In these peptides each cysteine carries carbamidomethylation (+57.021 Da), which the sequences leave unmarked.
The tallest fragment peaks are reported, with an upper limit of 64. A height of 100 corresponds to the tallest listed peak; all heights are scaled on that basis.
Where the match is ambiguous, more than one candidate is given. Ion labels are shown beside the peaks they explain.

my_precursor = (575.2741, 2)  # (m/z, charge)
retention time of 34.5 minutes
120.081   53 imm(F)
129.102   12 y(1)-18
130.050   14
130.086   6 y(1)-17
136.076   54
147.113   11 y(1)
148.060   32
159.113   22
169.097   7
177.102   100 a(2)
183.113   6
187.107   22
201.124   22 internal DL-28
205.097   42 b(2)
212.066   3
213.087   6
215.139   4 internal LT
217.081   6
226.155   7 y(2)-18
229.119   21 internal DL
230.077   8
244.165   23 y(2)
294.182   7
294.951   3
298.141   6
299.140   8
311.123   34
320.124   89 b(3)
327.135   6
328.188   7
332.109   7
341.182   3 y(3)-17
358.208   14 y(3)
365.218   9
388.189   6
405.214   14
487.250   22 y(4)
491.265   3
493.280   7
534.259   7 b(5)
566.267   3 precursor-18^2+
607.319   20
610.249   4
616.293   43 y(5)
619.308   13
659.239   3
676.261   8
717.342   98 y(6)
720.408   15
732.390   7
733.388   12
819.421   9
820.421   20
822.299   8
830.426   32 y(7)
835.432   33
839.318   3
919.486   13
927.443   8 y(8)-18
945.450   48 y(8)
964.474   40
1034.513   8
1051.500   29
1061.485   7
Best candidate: GFDLTEENPK (0.99)
Modified residues: none
Elemental formula: C50H76N12O19
Calculated monoisotopic mass: 1148.5350 Da
Mass error: -1.1 ppm
Explained intensity: 55%
Bond coverage: 8 of 9
From protein: U4/U6 small nuclear ribonucleoprotein Prp3 (PRPF3, O43395)
Position in protein: 398-407
Species: Homo sapiens

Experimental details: The sample was taken from Homo sapiens. Fragmentation was carried out by HCD.